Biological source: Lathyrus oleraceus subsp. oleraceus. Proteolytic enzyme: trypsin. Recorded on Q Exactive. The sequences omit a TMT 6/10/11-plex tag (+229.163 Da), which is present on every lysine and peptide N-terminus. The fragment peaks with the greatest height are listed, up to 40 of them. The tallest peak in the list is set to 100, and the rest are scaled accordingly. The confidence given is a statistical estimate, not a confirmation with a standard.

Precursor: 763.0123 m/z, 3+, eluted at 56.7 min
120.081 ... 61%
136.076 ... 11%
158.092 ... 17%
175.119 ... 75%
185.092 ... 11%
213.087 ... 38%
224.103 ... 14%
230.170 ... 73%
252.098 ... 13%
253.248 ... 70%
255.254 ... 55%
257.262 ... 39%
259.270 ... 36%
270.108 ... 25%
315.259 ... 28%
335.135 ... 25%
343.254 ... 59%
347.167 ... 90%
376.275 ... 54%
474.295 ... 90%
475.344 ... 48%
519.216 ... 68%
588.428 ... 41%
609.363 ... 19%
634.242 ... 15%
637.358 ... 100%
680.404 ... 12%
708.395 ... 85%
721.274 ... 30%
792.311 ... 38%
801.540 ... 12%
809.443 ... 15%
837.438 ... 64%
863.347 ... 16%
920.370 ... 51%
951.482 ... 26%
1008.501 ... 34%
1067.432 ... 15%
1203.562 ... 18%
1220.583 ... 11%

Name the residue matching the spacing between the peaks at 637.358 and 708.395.
They sit 71.037 apart, and that matches alanine (A) (residue mass 71.037).

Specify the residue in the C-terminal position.
R, arginine.

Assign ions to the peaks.
y1+ +R = 175.119, y3+ +GD = 347.167, y5+ +GD = 519.216, y6+ +D = 634.242, y7+ +S = 721.274, y8+ +A = 792.311, y9+ +A = 863.347, y10+ +G = 920.370, y11+ +F = 1067.432, b1+ +I = 343.254, b2+ +M = 474.295, b3+ +Y = 637.358, b4+ +A = 708.395, b5+ +E = 837.438, b6+ +N = 951.482, b7+ +G = 1008.501, b9+ +PD = 1220.583, y1-NH3+ = 158.092, b9-NH3+ = 1203.562, a1+ = 315.259, a3+ = 609.363, a4+ = 680.404, a5+ = 809.443, int PD-CO = 185.092, int PD = 213.087, int GPD = 270.108, Imm-F = 120.081, Imm-Y = 136.076, whole tag = 230.170

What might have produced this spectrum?
IMYAENGPDFGAASDGDGDR (secure)

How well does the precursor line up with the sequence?
The mass error is +3.9 ppm, as the calculated m/z is 763.0093.